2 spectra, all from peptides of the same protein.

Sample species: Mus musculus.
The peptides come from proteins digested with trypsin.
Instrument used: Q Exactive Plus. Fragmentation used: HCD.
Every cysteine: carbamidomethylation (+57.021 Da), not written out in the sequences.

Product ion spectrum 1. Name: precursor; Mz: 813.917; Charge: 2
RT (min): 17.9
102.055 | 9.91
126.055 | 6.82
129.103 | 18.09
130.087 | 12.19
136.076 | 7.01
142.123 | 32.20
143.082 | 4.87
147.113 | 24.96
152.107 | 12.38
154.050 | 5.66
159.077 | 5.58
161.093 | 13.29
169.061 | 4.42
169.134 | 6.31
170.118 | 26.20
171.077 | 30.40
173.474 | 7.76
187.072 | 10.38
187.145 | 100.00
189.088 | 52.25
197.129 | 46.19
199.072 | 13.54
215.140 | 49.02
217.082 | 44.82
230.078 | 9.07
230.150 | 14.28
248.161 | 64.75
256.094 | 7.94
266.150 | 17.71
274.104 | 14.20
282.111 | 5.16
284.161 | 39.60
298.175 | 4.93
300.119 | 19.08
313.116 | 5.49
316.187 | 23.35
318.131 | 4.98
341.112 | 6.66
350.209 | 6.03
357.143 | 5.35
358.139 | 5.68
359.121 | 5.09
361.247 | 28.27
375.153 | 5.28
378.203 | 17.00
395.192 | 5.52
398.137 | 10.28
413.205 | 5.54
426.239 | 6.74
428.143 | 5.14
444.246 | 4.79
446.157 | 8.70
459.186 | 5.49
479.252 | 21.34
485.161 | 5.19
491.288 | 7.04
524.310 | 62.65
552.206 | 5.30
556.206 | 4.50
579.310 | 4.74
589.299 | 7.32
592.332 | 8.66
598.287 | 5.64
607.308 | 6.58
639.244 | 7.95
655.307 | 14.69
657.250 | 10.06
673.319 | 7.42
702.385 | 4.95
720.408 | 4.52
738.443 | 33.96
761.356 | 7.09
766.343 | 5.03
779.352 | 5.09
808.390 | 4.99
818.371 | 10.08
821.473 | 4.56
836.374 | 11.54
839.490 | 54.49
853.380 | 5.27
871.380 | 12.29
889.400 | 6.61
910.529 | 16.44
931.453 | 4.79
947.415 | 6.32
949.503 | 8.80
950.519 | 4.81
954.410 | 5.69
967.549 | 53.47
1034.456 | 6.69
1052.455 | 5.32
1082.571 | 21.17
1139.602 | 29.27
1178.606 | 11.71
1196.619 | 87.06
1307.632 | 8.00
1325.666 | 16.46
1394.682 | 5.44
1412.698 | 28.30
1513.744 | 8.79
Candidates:
1) ITSEGGDGATK[+86.0368]YITK, probability 0.90
Assignments: 187.145 is a2; 1196.619 is y11; 248.161 is y2; 524.310 is y4; 839.490 is y6; 967.549 is y8; 189.088 is int(TS); 215.140 is b2; 197.129 is b2-H2O; 217.082 is int(SE); 284.161 is b3-H2O; 738.443 is y5; 171.077 is int(TS-H2O); 1139.602 is y10; 1412.698 is y13; 361.247 is y3; 147.113 is y1; 316.187 is int(TK[+86.0368]); 479.252 is int(TK[+86.0368]Y); 1082.571 is y9; 300.119 is int(TSE-H2O); 129.103 is y1-H2O; 378.203 is int(K[+86.0368]Y); 1325.666 is y12; 910.529 is y7; 230.150 is y2-H2O; 274.104 is int(SEG); 199.072 is int(SE-H2O); 161.093 is int(TS-CO); 871.380 is b10-H2O; 130.087 is y1-NH3; 1178.606 is y11-H2O; 187.072 is int(EG); 102.055 is immonium E; 230.078 is int(GGD); 1513.744 is y14; 256.094 is int(SEG-H2O); 491.288 is int(K[+86.0368]YI); 136.076 is immonium Y; 889.400 is b10; 350.209 is int(K[+86.0368]Y-CO); 159.077 is int(EG-CO); 413.205 is b4-H2O; 1394.682 is y13-H2O; 375.153 is int(TSEG); 359.121 is int(EGGD); 318.131 is int(TSE); 298.175 is int(TK[+86.0368]-H2O); 950.519 is y8-NH3; 444.246 is int(GATK[+86.0368]); 821.473 is y6-H2O; 169.061 is int(EG-H2O)

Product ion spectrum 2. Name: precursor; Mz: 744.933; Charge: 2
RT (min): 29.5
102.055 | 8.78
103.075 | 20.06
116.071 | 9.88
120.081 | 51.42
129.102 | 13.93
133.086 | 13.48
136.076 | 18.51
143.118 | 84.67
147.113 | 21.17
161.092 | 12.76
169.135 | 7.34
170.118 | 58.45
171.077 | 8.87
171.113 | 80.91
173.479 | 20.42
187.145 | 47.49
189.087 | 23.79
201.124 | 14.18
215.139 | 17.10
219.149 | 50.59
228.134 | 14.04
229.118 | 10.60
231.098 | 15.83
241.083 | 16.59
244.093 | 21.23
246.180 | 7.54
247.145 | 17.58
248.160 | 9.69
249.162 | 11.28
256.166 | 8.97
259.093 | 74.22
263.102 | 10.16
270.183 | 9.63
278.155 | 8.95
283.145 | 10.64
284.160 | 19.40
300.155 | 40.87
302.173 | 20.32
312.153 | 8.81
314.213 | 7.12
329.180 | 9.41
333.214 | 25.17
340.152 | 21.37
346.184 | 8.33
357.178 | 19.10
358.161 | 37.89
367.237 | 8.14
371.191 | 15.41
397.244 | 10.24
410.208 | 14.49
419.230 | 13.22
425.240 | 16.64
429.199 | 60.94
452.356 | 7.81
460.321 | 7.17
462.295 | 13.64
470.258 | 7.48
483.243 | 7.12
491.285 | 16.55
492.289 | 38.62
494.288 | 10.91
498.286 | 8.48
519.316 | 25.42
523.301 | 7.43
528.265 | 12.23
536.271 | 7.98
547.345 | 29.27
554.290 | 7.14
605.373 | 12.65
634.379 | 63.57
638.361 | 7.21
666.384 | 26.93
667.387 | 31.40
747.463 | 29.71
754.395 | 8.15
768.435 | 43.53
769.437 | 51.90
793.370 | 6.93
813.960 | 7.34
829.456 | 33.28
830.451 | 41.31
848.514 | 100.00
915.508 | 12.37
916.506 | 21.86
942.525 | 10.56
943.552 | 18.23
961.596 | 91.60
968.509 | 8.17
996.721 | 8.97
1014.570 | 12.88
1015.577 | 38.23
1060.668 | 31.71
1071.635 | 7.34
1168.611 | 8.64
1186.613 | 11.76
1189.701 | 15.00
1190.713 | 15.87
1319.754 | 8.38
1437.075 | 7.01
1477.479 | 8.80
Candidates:
1) AVEEVITISK[+86.0368]SVK, probability 0.90
Assignments: 848.514 is y7; 961.596 is y8; 143.118 is a2; 171.113 is b2; 634.379 is y5; 429.199 is b4; 300.155 is b3; 358.161 is int(VEE); 1060.668 is y9; 747.463 is y6; 547.345 is y4; 333.214 is y3; 340.152 is int(VEE-H2O); 147.113 is y1; 302.173 is int(TIS); 284.160 is int(TIS-H2O); 1190.713 is y10 iso1; 1189.701 is y10; 129.102 is y1-H2O; 528.265 is b5; 942.525 is b9; 102.055 is immonium E; 246.180 is y2

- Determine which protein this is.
  Neurofilament medium polypeptide (Nefm, P08553).

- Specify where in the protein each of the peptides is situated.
  AVEEVITISKSVK (675-687), ITSEGGDGATKYITK (793-807).

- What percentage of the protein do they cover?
  28/848 residues (3%).